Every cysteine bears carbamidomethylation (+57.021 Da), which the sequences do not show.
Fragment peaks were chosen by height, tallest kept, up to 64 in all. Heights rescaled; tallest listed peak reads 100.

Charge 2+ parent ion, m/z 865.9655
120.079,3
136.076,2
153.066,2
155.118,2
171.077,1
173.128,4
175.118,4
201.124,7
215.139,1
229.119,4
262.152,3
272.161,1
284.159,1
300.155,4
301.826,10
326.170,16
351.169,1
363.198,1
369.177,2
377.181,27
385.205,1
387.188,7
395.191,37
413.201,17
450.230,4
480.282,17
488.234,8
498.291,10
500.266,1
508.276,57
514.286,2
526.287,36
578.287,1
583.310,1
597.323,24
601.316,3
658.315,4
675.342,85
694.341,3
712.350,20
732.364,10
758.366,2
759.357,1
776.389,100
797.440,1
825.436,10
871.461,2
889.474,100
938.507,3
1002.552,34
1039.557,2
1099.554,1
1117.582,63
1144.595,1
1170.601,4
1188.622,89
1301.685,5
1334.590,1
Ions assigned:
175.118 y1 +R
262.152 y2 +S
363.198 y3 +T
450.230 y4 +S
578.287 y5 +Q
675.342 y6 +P
776.389 y7 +T
889.474 y8 +I
1002.552 y9 +I
1117.582 y10 +D
1188.622 y11 +A
658.315 y6-NH3
759.357 y7-NH3
871.461 y8-H2O
1170.601 y11-H2O
326.170 b3-NH3
413.201 b4-NH3
526.287 b5-NH3
597.323 b6-NH3
712.350 b7-NH3
825.436 b8-NH3
1039.557 b10-NH3
173.128 int(SI-CO)
201.124 int(SI)
215.139 int(IT)
229.119 int(DI)
272.161 int(SIA)
300.155 int(IAD)
387.188 int(SIAD)
Possible peptides:
* QITSIADIITPQSTSR - 0.99
Mods: none
Elemental formula: C73H127N21O27
Calculated monoisotopic mass: 1729.9210 Da
Share of listed intensity explained: 75%
Bond coverage: 11 of 15
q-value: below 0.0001
Protein: Glyoxylate reductase (SMACR_03031, A0A8S8ZVV4)
Residues: 41-56
Taxon: Sordaria macrospora
Order not fixed by the main ion series: Q1-I5

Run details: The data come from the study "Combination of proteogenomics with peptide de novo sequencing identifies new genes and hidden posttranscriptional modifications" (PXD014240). Taxon: Sordaria macrospora. The sample: strain: R19027 (wild type); genotype: wild type; genome: PRJNA391581; material: mycelium; time: 7 days; medium: BMM liquid medium; method: trypsin digestion, pH 8. Protein digestion was performed with trypsin.